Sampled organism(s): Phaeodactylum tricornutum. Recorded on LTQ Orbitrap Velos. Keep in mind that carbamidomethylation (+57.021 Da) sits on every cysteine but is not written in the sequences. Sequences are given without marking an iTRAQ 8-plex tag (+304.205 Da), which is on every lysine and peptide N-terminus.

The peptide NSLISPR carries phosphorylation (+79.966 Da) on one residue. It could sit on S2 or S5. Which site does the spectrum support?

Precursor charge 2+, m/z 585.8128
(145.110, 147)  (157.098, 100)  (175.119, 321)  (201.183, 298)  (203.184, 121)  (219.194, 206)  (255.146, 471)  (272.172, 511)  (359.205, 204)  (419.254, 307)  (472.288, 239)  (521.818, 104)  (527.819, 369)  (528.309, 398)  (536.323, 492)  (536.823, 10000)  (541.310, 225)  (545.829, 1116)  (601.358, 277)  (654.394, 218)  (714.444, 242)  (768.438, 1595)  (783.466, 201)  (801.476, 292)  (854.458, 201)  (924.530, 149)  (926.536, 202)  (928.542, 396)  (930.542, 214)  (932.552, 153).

On the basis of y3 at 359.205 and y4 at 472.288, the site that fits is S2, not S5. The location is S2: NS(ph)LISPR.

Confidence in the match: 99%
Annotation: y1 = 175.119; y2 = 272.172; y3 = 359.205; y4 = 472.288; b1 = 419.254; y2-17 = 255.146; y6-98 = 654.394; b3-98 = 601.358; b4-98 = 714.444; b5-98 = 801.476; parent-98(2+) = 536.823